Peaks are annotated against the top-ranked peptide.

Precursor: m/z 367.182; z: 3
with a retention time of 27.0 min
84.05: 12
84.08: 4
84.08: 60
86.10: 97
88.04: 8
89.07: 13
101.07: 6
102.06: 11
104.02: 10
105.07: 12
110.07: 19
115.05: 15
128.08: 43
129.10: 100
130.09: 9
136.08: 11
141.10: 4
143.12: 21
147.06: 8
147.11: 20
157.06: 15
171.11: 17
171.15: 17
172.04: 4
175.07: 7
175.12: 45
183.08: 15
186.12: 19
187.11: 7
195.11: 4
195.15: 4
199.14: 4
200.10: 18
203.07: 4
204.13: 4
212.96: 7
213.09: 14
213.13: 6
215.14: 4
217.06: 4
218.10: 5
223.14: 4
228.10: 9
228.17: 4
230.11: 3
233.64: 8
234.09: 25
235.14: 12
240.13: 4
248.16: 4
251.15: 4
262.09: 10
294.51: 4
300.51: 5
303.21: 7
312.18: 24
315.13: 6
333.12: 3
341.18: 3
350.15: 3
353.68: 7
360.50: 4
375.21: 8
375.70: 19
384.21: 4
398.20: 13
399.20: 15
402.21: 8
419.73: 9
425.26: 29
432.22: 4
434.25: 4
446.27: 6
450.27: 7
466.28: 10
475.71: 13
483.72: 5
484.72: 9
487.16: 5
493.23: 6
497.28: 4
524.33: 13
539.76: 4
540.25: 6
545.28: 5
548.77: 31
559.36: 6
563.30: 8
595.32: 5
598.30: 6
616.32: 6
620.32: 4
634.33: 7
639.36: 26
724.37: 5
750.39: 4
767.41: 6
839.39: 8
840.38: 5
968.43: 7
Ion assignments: 175.12 (y1), 312.18 (y2), 425.26 (y3), 213.13 (y3++), 524.33 (y4), 639.36 (y5), 767.41 (y6), 384.21 (y6++), 419.73 (y7++), 262.09 (b2), 333.12 (b3), 750.39 (y6-NH3), 375.21 (y6-H2O++), 375.70 (y6-NH3++), 234.09 (a2), 315.13 (int. AQD), 84.05 (Q-NH3 immonium), 86.10 (L/I immonium), 88.04 (D immonium), 101.07 (Q immonium), 110.07 (H immonium)
First choice: SC(pam)AQDVLHR 99%
Elemental formula: C44H74N16O15S
Theoretical neutral mass: 1098.5240 Da
Bonds covered: 7 of 8
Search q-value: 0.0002
Taxon: Bos taurus
Measured neutral mass: 1098.524 Da
Termini: one end was not made by the enzyme

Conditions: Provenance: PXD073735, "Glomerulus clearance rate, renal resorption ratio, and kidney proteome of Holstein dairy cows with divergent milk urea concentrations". In terms of species, the sample is from Bos taurus. Recorded for this sample: strain: German Holstein; material: kidney cortex and medulla; medium: total mixed ration, 15% crude protein. Protease: trypsin. The mass spectrometer was Q Exactive HF.